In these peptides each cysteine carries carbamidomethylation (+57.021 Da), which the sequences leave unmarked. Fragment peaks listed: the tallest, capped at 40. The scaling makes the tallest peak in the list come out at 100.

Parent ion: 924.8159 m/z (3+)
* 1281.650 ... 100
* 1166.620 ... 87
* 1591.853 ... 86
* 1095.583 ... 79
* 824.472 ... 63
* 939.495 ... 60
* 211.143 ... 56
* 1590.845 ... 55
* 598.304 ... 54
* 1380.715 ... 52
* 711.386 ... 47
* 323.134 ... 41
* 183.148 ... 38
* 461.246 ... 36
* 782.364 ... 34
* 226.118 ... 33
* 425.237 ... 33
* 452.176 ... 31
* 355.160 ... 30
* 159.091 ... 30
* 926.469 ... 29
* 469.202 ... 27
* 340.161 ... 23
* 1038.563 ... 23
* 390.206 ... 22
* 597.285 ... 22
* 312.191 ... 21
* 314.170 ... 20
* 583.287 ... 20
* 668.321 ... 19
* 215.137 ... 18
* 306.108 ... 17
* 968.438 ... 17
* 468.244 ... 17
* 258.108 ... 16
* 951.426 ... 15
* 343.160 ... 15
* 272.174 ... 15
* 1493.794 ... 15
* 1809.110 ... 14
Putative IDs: {"NPQELEAWLTPLVDAGVDIIHASQR": "90%"}
Mods: none
Formula: C123H194N34O39
Calculated mass: 2771.4242 Da
Bonds covered: 17 of 24
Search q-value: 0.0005
Order taken from the database: N1-Q3, L5-A7, L9-T10, S23-R25
Annotated peaks:
imm W	159.091
internal PL-CO	183.148
internal PL	211.143
internal LT	215.137
internal PQ	226.118
internal QE	258.108
internal LTP	312.191
internal LEA	314.170
b(3)-NH3	323.134
b(3)	340.161
internal VDAG	343.160
internal PQE	355.160
y(3)	390.206
internal PLVD	425.237
b(4)-NH3	452.176
y(4)	461.246
internal PQEL	468.244
b(4)	469.202
internal PQELE	597.285
y(5)	598.304
internal PQELEA	668.321
y(6)	711.386
b(7)	782.364
y(7)	824.472
y(8)	939.495
b(8)-NH3	951.426
b(8)	968.438
y(9)	1038.563
y(10)	1095.583
y(11)	1166.620
y(12)	1281.650
y(13)	1380.715
y(14)	1493.794
y(15)	1590.845
y(15) isotope	1591.853

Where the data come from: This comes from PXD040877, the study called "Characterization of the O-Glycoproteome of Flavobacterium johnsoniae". The biological material was derived from Flavobacterium johnsoniae UW101. The sample: strain: UW101; material: soluble fraction; extract: SDS-PAGE gel bands, trypsin digest. Proteolysis was carried out with trypsin. MS/MS acquired on Orbitrap Fusion Lumos.